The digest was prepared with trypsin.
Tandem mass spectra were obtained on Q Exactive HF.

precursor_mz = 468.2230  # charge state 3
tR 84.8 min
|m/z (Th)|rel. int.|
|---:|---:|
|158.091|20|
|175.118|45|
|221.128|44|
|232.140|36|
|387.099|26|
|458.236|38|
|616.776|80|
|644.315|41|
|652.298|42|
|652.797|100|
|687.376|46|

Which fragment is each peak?
y1-NH3	158.091
y1	175.118
y2	232.140
y4	458.236
y10++	616.776
b6	644.315
y11++	652.298

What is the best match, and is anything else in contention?
VAGMERDWPEGR (0.99)

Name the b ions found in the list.
b6.

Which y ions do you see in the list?
y1, y2, y4, y10 and y11.